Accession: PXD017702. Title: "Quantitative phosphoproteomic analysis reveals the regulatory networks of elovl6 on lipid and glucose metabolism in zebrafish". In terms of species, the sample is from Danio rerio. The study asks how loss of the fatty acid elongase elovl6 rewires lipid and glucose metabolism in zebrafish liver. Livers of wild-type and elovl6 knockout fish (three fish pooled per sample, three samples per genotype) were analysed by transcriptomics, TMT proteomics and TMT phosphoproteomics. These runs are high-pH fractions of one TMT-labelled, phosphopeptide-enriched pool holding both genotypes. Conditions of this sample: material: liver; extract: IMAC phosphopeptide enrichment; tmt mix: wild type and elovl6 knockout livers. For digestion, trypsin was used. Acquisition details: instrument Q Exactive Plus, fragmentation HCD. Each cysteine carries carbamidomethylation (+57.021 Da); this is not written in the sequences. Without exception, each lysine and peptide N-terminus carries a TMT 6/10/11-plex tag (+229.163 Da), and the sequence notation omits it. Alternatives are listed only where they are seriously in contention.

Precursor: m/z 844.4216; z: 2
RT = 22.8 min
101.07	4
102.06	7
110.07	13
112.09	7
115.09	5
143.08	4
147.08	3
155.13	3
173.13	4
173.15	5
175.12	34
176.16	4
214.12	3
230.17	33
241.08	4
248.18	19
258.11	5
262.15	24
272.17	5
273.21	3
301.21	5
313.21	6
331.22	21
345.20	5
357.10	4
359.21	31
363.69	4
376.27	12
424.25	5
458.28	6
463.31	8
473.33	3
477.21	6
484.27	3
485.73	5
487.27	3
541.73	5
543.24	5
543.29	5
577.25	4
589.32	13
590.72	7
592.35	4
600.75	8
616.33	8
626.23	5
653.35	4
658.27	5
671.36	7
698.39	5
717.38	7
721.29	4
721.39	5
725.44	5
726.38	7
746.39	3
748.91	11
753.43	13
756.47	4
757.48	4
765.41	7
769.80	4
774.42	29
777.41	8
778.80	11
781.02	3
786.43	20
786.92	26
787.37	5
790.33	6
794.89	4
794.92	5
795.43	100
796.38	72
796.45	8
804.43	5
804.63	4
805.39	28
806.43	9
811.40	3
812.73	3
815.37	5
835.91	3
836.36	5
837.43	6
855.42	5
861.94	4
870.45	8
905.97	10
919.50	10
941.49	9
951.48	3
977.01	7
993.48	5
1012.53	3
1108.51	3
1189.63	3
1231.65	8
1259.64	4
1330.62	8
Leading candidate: EPSPIPS[Phospho]PGADRR - 0.99
Modifications: phosphorylation on S7
Share of listed intensity explained: 33%
Cleavages seen: 6 of 12
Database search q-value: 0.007
Species: Danio rerio
Measured neutral mass: 1686.829 Da
Fragment assignments: 795.43 prec-H3PO4(2+), 175.12 y1, 230.17 whole tag, 359.21 b1, 331.22 y2, 753.43 b5, 919.50 b7-H3PO4, 616.33 y12-H3PO4(2+), 1231.65 y12-H3PO4, 102.06 E immonium, 112.09 R-NH3 immonium, 671.36 y6, 837.43 y8-H3PO4, 313.21 y2-H2O, 725.44 a5, 543.29 b3, 653.35 y6-H2O, 1259.64 b11-H3PO4, 835.91 prec-NH3(2+)